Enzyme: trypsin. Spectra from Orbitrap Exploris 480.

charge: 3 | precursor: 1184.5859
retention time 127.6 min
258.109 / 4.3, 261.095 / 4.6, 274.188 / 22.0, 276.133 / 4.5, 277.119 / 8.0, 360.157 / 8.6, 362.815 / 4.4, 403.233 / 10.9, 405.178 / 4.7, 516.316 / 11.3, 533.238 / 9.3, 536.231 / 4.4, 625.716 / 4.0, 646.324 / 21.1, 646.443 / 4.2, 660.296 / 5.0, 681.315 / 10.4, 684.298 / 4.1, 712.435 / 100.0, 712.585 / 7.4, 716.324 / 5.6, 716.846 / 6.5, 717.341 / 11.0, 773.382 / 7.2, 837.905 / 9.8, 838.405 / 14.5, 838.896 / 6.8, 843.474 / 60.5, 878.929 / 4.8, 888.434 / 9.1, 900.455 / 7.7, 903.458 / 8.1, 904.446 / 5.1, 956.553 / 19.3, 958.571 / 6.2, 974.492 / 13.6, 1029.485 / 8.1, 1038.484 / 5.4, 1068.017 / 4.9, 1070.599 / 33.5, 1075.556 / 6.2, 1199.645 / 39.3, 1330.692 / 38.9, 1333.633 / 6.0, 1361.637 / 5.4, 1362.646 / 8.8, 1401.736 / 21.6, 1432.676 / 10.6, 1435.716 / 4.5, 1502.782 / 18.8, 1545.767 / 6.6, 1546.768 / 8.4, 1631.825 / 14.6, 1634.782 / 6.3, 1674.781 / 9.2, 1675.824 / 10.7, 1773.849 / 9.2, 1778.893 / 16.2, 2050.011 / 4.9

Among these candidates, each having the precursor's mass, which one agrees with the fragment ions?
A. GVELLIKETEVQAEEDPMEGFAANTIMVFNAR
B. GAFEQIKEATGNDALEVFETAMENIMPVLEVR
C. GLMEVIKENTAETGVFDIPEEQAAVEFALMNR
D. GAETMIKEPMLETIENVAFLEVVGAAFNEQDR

Answer: B
Ion matches (b and y): 0 for A, 30 for B, 1 for C and 2 for D.

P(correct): 0.99
Peak assignments: int(EQ) (258.109) | y2 (274.188) | b3 (276.133) | int(FE) (277.119) | y3 (403.233) | b4 (405.178) | y4 (516.316) | b5 (533.238) | b6 (646.324) | b13^2 (681.315) | y6 (712.435) | b14^2 (716.846) | b14^2+i (717.341) | b15^2 (773.382) | b16^2 (837.905) | b16^2+i (838.405) | y7 (843.474) | b17-NH3^2 (878.929) | b8 (903.458) | y8 (956.553) | b9 (974.492) | y9 (1070.599) | b10 (1075.556) | y10 (1199.645) | y11 (1330.692) | b13 (1361.637) | b13+i (1362.646) | y12 (1401.736) | b14 (1432.676) | y13 (1502.782) | b15 (1545.767) | b15+i (1546.768) | y14 (1631.825) | b16 (1674.781) | b17 (1773.849) | y15 (1778.893) | b19 (2050.011)